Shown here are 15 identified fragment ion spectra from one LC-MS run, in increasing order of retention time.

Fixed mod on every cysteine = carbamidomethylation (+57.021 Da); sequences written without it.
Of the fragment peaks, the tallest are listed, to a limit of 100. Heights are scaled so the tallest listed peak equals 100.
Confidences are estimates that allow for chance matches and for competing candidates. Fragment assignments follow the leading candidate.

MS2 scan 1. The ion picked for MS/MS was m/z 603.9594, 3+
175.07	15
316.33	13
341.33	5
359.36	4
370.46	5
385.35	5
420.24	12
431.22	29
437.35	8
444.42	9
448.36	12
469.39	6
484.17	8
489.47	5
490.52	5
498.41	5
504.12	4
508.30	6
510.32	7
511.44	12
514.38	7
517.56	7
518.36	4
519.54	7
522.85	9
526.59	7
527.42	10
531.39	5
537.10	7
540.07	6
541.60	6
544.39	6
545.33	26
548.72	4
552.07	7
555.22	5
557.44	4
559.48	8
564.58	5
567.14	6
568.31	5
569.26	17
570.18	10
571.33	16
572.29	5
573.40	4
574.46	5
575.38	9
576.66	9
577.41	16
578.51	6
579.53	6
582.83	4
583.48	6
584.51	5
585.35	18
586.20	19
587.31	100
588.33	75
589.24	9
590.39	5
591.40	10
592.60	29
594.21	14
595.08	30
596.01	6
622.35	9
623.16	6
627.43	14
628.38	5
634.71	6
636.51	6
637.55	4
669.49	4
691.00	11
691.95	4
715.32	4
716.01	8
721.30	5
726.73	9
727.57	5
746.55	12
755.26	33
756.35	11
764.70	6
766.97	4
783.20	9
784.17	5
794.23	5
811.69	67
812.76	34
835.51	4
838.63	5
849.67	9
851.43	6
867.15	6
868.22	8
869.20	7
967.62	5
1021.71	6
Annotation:
- 627.43: y5
- 755.26: y6 +Q
- 622.35: y10++
- 691.00: y11++ +H
- 811.69: y13++ +LQ
- 567.14: b5
- 592.60: b10++
- 628.38: y5 isotope
- 756.35: y6 isotope
Shortlist: {"STLQHPDYLQEYSTK": "very high"}
Matched intensity: 17%
Taxon: Mus musculus

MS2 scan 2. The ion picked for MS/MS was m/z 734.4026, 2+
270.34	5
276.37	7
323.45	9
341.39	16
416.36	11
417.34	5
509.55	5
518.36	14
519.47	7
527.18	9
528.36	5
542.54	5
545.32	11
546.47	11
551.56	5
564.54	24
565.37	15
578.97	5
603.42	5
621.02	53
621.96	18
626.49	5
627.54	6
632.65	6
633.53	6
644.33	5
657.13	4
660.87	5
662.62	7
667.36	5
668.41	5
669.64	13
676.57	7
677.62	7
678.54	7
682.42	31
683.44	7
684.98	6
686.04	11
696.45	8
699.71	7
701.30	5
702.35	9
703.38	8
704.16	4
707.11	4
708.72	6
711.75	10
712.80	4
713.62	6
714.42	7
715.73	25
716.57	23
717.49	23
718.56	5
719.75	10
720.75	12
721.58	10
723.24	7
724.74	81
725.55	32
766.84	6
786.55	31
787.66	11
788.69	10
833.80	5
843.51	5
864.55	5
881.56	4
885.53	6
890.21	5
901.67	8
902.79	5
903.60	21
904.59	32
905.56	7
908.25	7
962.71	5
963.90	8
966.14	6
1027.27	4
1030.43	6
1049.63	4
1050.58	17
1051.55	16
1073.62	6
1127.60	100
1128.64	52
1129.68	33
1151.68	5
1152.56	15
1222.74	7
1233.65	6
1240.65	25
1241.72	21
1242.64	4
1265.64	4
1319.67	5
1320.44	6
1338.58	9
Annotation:
- 626.49: y5
- 786.55: y6 +C
- 1127.60: y9 +PED
- 564.54: y9++
- 1240.65: y10 +L
- 621.02: y10++
- 341.39: b3 +VKL
- 682.42: b6 +PED
- 1222.74: y10-H2O
- 1049.63: b9-H2O
- 1050.58: b9-NH3
- 683.44: b6 isotope
- 787.66: y6 isotope
- 1128.64: y9 isotope
- 1241.72: y10 isotope
Shortlist: {"VKLPEDCPQLLR": "very high"}
Matched intensity: 33%
Taxon: Mus musculus

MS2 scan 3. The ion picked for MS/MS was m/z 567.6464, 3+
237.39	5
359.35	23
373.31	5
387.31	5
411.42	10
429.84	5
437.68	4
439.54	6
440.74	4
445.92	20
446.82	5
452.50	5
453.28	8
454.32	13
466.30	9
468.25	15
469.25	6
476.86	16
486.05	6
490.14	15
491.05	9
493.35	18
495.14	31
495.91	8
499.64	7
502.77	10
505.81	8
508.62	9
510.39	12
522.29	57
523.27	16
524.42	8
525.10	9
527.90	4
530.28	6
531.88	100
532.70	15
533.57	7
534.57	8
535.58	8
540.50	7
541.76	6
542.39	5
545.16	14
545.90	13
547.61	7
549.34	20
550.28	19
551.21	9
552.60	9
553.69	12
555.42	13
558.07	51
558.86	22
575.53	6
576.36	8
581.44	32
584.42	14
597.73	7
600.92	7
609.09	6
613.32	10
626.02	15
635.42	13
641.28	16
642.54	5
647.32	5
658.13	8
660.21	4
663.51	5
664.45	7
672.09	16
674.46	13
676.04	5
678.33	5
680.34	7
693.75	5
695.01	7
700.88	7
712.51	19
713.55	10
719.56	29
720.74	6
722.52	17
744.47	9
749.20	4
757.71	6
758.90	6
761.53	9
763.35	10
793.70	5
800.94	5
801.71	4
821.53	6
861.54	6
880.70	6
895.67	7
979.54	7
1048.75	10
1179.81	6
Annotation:
- 359.35: y3 +PSR
- 522.29: y4 +Y
- 635.42: y5 +L
- 722.52: y6 +S
- 821.53: y7 +V
- 411.42: y7++
- 495.14: y9++ +PA
- 545.16: y10++ +V
- 609.09: y11++ +Q
- 613.32: b6
- 712.51: b7 +V
- 880.70: b9 +PA
- 979.54: b10 +V
- 1179.81: b12 +SL
- 672.09: b13++ +Y
- 468.25: b5-NH3
- 525.10: b11-H2O++
- 581.44: b12-H2O++
- 469.25: b5-NH3 isotope
- 523.27: y4 isotope
- 713.55: b7 isotope
Shortlist: {"VSQGLQVPAVSLYPSR": "very high"}
Matched intensity: 28%
Taxon: Mus musculus

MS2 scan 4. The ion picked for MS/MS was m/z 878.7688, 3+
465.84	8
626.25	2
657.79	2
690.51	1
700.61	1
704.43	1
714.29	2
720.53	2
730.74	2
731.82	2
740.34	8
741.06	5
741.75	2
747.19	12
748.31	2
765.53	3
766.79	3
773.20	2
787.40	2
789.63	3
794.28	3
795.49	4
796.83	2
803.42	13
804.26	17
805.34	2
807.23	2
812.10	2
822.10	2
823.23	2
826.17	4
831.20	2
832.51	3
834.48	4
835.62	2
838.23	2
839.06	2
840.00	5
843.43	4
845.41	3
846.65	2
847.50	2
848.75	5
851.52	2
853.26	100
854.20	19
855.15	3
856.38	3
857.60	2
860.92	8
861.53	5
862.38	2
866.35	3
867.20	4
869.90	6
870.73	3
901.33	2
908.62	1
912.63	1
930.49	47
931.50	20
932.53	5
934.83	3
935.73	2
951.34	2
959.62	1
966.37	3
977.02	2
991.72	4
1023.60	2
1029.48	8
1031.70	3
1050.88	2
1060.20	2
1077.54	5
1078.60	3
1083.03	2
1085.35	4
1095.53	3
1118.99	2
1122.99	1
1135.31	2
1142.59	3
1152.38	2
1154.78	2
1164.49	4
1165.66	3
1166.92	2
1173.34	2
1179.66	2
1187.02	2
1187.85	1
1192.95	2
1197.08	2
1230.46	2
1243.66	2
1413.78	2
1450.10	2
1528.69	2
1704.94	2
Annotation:
- 930.49: y8
- 1029.48: y9 +V
- 1142.59: y10 +L
- 1118.99: y20++
- 794.28: b6
- 851.52: b7 +G
- 747.19: b13++
- 803.42: b14++ +L
- 853.26: b15++ +V
- 931.50: y8 isotope
Shortlist: {"HIFCVHGGEITQLLVPPENCSAR": "very high"}
Matched intensity: 43%
Taxon: Mus musculus

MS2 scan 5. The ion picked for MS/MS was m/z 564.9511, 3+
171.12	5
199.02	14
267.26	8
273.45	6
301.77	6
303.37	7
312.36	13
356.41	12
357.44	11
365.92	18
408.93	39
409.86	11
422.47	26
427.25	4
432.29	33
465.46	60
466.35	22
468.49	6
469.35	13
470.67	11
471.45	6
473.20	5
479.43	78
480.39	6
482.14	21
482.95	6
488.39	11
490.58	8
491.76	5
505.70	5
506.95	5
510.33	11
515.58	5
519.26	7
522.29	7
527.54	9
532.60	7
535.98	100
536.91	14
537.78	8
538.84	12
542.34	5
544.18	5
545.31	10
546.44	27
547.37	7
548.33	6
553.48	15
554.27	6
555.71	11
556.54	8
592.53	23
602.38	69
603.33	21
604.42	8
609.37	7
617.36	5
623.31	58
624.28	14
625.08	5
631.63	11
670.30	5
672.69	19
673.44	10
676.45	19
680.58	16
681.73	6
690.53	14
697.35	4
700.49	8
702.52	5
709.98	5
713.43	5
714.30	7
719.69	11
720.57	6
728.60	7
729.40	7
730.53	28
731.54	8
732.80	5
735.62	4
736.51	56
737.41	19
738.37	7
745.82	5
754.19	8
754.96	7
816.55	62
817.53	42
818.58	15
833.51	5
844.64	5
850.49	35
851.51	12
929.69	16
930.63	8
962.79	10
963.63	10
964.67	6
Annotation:
- 432.29: y3 +EQR
- 545.31: y4 +I
- 602.38: y5 +G
- 730.53: y6 +Q
- 365.92: y6++
- 422.47: y7++ +I
- 479.43: y8++ +N
- 535.98: y9++ +L
- 592.53: y10++ +I
- 672.69: y11++ +C
- 510.33: b4
- 623.31: b5 +I
- 736.51: b6 +L
- 850.49: b7 +N
- 963.63: b8 +I
- 546.44: b9++ +Q
- 631.63: b11++ +GI
- 713.43: y6-NH3
- 603.33: y5 isotope
- 624.28: b5 isotope
- 731.54: y6 isotope
- 737.41: b6 isotope
- 851.51: b7 isotope
- 964.67: b8 isotope
Shortlist: {"GYECILNIQGIEQR": "very high"}
Matched intensity: 46%
Taxon: Mus musculus

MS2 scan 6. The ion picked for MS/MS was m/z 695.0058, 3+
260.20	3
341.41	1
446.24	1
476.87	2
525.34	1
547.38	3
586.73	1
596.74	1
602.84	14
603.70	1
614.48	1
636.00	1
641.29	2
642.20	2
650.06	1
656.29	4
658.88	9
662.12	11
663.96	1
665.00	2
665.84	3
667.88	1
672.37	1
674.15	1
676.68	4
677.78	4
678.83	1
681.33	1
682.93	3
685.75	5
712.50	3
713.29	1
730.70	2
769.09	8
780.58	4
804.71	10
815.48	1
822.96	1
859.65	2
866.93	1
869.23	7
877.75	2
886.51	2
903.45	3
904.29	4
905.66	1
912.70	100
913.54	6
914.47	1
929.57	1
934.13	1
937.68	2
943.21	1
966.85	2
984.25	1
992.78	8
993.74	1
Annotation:
- 769.09: y13++
- 804.71: y14++ +A
- 869.23: y15++ +E
- 912.70: y16++ +S
- 992.78: y17++ +C
- 662.12: y17+++
- 260.20: b2 +VC
- 547.38: b5 +SEA
- 903.45: y16-H2O++
- 602.84: y16-H2O+++
Shortlist: {"VCSEALAYFITVNSESHR": "high"}
Matched intensity: 63%
Taxon: Mus musculus

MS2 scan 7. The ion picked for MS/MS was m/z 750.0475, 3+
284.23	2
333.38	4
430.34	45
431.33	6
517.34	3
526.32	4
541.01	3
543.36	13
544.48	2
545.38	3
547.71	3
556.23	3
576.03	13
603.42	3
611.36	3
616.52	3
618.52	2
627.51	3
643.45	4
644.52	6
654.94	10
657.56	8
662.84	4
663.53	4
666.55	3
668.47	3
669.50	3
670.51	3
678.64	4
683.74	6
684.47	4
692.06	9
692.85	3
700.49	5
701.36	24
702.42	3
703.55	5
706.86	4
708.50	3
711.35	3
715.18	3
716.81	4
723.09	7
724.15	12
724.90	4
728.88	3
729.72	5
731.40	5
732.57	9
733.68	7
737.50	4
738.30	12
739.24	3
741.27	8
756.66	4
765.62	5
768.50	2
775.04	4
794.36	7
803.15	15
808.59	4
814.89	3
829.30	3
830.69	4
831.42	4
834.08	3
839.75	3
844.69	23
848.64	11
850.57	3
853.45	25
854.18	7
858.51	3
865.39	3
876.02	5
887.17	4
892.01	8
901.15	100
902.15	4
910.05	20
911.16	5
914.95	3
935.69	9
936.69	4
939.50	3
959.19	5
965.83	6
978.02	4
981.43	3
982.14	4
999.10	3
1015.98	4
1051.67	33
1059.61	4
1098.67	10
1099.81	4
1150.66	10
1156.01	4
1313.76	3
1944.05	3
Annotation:
- 333.38: y2 +WK
- 430.34: y3 +P
- 543.36: y4 +L
- 644.52: y5 +T
- 848.64: y7 +FG
- 935.69: y8 +S
- 1098.67: y9 +Y
- 978.02: y17++
- 1150.66: b11
- 576.03: b11++
- 1313.76: b12 +Y
- 657.56: b12++
- 803.15: b15++ +SFG
- 853.45: b16++ +T
- 910.05: b17++ +L
- 654.94: y11-H2O++
- 603.42: b6-H2O
- 732.57: b7-H2O
- 692.06: b13-H2O++
- 844.69: b16-H2O++
- 901.15: b17-H2O++
- 1051.67: b10 or b19++
- 431.33: y3 isotope
- 544.48: y4 isotope
- 936.69: y8 isotope
- 1099.81: y9 isotope
Shortlist: {"HGVLLTEDGEVYSFGTLPWK": "very high"}
Matched intensity: 55%
Taxon: Mus musculus

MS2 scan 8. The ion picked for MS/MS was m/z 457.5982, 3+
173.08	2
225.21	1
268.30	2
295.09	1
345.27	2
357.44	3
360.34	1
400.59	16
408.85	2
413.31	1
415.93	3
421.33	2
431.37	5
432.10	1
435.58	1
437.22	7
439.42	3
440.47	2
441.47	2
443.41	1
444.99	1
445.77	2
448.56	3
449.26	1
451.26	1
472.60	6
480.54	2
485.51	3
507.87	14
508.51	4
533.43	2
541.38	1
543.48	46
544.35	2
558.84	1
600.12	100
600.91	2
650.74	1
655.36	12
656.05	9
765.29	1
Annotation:
- 415.93: y6++
- 472.60: y7++ +L
- 507.87: y8++ +A
- 543.48: y9++ +A
- 600.12: y10++ +L
- 400.59: y10+++
- 173.08: b2 +AT
- 357.44: b4 +LA
- 268.30: b3-H2O
Shortlist: {"ATLAALIEHLYR": "very high"}
Matched intensity: 70%
Taxon: Mus musculus

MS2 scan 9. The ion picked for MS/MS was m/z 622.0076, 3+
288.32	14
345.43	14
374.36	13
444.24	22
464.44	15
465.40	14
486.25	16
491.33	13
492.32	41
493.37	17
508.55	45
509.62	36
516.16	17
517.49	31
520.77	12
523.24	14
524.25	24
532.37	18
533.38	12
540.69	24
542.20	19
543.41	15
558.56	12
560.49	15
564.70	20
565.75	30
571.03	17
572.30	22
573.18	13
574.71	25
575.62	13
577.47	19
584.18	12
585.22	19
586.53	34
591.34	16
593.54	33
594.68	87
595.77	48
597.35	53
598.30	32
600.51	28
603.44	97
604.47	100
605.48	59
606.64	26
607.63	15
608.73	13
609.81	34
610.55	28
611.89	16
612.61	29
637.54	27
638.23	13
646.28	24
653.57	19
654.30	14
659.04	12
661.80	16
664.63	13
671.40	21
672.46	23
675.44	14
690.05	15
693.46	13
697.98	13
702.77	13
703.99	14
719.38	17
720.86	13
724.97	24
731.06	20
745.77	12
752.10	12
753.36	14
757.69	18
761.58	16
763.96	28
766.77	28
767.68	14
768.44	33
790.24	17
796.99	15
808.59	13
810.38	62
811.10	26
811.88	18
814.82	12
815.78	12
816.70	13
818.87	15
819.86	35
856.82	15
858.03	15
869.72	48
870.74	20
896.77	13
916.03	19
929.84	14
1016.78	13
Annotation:
- 288.32: y2 +LR
- 517.49: y4 +TQ
- 819.86: y14++
- 637.54: b6
- 766.77: b7 +E
- 929.84: b8 +Y
- 1016.78: b9 +S
- 609.81: b11++ +DS
- 767.68: b7 isotope
Shortlist: {"ILLALLEYSDSETQLR": "high"}
Matched intensity: 9%
Taxon: Mus musculus

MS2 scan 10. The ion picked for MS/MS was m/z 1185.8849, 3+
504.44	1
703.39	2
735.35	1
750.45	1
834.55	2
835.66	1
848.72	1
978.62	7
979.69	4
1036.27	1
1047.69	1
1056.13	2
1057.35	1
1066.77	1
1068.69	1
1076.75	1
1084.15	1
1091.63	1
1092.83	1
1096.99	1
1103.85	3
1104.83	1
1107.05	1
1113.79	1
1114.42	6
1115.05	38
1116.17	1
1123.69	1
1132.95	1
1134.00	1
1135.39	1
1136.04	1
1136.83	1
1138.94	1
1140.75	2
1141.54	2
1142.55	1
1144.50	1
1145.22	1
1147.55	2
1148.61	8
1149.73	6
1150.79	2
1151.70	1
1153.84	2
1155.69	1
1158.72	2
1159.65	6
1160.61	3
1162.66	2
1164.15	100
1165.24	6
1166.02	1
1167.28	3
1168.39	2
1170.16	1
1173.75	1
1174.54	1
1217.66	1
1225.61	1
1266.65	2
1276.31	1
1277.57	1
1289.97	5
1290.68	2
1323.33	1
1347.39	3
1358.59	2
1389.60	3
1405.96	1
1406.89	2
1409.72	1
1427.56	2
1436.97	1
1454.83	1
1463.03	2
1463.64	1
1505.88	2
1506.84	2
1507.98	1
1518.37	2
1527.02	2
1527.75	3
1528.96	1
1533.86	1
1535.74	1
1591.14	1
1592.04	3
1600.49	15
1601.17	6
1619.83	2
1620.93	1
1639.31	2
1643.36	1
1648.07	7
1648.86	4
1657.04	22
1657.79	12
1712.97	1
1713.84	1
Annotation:
- 978.62: y8
- 1148.61: y10 +GI
- 834.55: b7
- 1140.75: b19++
- 1289.97: b22++ +QGI
- 1347.39: b23++ +D
- 1527.02: b26++ +CAQ
- 1600.49: b27++ +F
- 1657.04: b28++ +L
- 835.66: b7 isotope
- 979.69: y8 isotope
- 1149.73: y10 isotope
Shortlist: {"ELHPDEIDTDSAYILFYEQQGIDCAQFLPK": "high"}
Matched intensity: 20%
Taxon: Mus musculus

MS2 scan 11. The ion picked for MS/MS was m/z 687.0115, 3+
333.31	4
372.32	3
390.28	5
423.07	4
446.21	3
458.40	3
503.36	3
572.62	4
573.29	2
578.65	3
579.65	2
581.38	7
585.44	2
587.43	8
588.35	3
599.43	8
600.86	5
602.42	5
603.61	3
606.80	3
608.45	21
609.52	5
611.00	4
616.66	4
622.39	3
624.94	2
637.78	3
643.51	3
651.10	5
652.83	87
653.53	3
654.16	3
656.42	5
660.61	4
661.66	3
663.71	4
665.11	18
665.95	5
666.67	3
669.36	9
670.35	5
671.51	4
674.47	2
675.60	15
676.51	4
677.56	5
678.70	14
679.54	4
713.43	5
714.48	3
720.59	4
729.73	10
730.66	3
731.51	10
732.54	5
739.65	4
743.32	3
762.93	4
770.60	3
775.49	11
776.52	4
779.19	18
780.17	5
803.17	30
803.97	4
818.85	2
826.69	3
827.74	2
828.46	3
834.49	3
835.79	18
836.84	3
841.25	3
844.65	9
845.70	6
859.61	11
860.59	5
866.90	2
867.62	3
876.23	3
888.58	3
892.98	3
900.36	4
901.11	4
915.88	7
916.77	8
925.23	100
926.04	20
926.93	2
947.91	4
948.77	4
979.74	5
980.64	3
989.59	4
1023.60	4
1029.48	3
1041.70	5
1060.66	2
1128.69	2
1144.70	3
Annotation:
- 390.28: y3 +ENK
- 503.36: y4 +L
- 602.42: y5 +V
- 731.51: y6 +E
- 844.65: y7 +I
- 1144.70: b10
- 608.45: b11++ +A
- 665.11: b12++ +I
- 729.73: b13++ +E
- 779.19: b14++ +V
- 835.79: b15++ +L
- 599.43: b11-H2O++
- 603.61: y5 isotope
- 732.54: y6 isotope
- 845.70: y7 isotope
Shortlist: {"EVVEM[Oxidation]SPLENAIEVLENK": "high"}
Matched intensity: 20%
Taxon: Mus musculus

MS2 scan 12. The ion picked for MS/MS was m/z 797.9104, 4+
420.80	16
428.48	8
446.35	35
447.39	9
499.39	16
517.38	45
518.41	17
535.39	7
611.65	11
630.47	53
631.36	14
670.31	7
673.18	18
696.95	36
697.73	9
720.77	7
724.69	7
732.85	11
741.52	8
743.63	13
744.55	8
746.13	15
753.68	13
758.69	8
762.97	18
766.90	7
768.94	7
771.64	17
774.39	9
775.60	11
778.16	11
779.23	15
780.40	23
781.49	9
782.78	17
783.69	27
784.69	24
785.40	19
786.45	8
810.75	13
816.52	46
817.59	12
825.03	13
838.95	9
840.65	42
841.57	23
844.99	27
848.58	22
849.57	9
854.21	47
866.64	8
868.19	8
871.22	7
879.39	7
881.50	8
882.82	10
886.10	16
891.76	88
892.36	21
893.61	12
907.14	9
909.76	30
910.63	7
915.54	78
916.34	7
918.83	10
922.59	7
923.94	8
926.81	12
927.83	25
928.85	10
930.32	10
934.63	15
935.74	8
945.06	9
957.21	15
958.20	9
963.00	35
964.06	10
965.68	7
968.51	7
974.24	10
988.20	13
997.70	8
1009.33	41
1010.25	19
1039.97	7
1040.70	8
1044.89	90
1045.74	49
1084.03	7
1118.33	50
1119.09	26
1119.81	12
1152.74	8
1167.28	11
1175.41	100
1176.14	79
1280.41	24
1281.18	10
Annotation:
- 446.35: y4
- 517.38: y5 +A
- 630.47: y6 +L
- 743.63: y7 +L
- 840.65: y8 +P
- 1040.70: b10
- 778.16: b14++
- 871.22: b15++ +W
- 927.83: b16++ +L
- 1009.33: b17++ +Y
- 696.95: b18+++ +A
- 1118.33: b19++ +F
- 1175.41: b20++ +N
- 816.52: b21+++ +P
- 1280.41: b22++ +L
- 854.21: b22+++
- 891.76: b23+++ +L
- 915.54: b24+++ +A
- 499.39: y5-H2O
- 866.64: y15-H2O++
- 768.94: b14-H2O++
- 1044.89: b18++ or y27+++
- 447.39: y4 isotope
- 518.41: y5 isotope
- 631.36: y6 isotope
- 841.57: y8 isotope
Shortlist: {"GILLQANSDKDM[Oxidation]HDWLYAFNPLLAGTIR": "very high"}
Matched intensity: 48%
Taxon: Mus musculus

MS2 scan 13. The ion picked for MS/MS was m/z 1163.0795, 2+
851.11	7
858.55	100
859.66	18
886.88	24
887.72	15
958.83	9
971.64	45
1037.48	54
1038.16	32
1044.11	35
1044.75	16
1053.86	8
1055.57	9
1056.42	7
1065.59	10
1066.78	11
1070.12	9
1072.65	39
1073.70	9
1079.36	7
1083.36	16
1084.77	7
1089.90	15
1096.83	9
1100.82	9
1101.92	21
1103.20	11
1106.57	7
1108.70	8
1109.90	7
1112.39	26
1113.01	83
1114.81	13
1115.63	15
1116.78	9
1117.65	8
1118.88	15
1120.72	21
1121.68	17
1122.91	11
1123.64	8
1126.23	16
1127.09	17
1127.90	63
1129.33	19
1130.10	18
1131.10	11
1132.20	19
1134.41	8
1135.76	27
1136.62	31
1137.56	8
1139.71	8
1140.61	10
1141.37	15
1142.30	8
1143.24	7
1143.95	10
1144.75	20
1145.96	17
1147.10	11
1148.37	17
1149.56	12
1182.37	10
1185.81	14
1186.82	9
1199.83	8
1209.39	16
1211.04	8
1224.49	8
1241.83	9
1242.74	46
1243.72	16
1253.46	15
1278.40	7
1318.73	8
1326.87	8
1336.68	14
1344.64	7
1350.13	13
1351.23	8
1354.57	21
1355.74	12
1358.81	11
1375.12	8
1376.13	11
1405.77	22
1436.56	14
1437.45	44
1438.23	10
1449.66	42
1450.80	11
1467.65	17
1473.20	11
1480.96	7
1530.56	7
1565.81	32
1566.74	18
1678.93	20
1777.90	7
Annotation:
- 858.55: y8
- 971.64: y9 +L
- 1072.65: y10 +T
- 1185.81: y11 +L
- 1242.74: y12 +G
- 1405.77: y13 +Y
- 1565.81: y14 +C
- 1678.93: y15 +I
- 1777.90: y16 +V
- 1070.12: y19++ +TME
- 1140.61: b9
- 1354.57: b11 +LT
- 1065.59: b8-H2O
- 1336.68: b11-H2O
- 1449.66: b12-H2O
- 1055.57: y10-NH3 or a8
- 859.66: y8 isotope
- 1073.70: y10 isotope
- 1186.82: y11 isotope
- 1243.72: y12 isotope
- 1355.74: b11 isotope
- 1450.80: b12-H2O isotope
- 1566.74: y14 isotope
Shortlist: {"WTMEVICYGLTLPLDGETVK": "very high"}
Matched intensity: 31%
Taxon: Mus musculus

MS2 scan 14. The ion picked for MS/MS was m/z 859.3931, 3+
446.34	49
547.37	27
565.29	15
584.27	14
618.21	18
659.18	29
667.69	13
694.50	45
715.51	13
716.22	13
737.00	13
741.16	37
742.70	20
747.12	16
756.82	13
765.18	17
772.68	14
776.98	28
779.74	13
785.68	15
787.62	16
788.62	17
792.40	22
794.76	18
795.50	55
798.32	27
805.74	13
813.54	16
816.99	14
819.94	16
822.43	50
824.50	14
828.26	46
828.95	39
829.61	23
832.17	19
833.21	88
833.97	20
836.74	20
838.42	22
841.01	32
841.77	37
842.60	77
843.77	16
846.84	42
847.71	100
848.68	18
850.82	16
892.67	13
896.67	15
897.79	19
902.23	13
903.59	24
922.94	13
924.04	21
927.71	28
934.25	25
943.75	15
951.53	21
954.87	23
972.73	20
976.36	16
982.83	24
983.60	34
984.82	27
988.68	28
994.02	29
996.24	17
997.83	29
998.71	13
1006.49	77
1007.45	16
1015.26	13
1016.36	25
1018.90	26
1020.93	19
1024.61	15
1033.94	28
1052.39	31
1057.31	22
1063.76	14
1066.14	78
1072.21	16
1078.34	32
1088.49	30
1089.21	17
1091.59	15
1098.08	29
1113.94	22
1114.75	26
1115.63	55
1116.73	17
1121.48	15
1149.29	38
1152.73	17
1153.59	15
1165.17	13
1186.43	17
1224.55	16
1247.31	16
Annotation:
- 446.34: y4
- 547.37: y5 +T
- 694.50: y6 +F
- 795.50: y7 +T
- 896.67: y8 +T
- 983.60: y9 +S
- 813.54: y14++
- 927.71: y16++ +VE
- 1006.49: y18++ +SA
- 1115.63: y20++ +FA
- 565.29: b5
- 822.43: b8 +SAV
- 951.53: b9 +E
- 1224.55: b11 +CL
- 741.16: b13++ +QQ
- 841.01: b15++ +IS
- 1066.14: b19++
- 1114.75: b20++ +P
- 1149.29: b21-H2O++
Shortlist: {"DACFASAVECLQQISTTFTPSDK": "very high"}
Matched intensity: 28%
Taxon: Mus musculus

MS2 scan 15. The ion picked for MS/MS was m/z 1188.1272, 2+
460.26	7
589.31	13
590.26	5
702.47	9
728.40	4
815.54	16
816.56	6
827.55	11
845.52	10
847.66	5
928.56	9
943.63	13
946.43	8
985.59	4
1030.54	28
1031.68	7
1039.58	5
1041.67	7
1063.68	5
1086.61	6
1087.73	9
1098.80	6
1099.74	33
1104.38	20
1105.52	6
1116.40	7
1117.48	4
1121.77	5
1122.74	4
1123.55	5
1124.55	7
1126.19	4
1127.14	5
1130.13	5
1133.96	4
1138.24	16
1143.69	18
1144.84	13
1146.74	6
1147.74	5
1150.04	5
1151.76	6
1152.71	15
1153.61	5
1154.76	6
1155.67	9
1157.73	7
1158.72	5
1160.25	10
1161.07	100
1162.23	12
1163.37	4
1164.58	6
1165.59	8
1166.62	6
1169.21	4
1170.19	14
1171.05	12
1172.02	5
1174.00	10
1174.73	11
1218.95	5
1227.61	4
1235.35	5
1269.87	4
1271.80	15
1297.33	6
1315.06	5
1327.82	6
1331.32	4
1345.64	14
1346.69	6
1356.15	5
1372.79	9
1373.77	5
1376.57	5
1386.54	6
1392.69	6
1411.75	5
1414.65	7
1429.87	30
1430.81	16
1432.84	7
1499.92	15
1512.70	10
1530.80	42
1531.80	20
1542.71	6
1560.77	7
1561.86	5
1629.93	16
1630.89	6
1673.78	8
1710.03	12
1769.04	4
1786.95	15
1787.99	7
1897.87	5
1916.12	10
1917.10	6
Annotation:
- 460.26: y4
- 589.31: y5 +E
- 702.47: y6 +I
- 815.54: y7 +L
- 943.63: y8 +Q
- 1030.54: y9 +S
- 1143.69: y10 +L
- 1271.80: y11 +Q
- 1372.79: y12 +T
- 1429.87: y13 +G
- 1530.80: y14 +T
- 1629.93: y15 +V
- 845.52: b8
- 946.43: b9 +T
- 1345.64: b13
- 1432.84: b14 +S
- 1560.77: b15 +Q
- 1673.78: b16 +L
- 1786.95: b17 +I
- 1916.12: b18 +E
- 1411.75: y13-H2O
- 728.40: b7-H2O
- 827.55: b8-H2O
- 928.56: b9-H2O
- 985.59: b10-H2O
- 1086.61: b11-H2O
- 1327.82: b13-H2O
- 1414.65: b14-H2O
- 1542.71: b15-H2O
- 1769.04: b17-H2O
- 590.26: y5 isotope
- 816.56: y7 isotope
- 1031.68: y9 isotope
- 1144.84: y10 isotope
- 1346.69: b13 isotope
- 1373.77: y12 isotope
- 1430.81: y13 isotope
- 1531.80: y14 isotope
- 1561.86: b15 isotope
- 1630.89: y15 isotope
- 1787.99: b17 isotope
- 1917.10: b18 isotope
Shortlist: {"SDVTETLVTGTQLSQLIEGLDR": "high"}
Matched intensity: 46%
Taxon: Mus musculus

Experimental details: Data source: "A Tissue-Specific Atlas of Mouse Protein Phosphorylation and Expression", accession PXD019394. Derived from Mus musculus. Experimental condition: run type: fraction series; material: brain; extract: whole proteome, in-gel tryptic digest; fraction: 3. The sample was digested using trypsin. Spectra from LTQ Orbitrap, fragmentation method CID. Fragment m/z values are accurate only to about 0.5.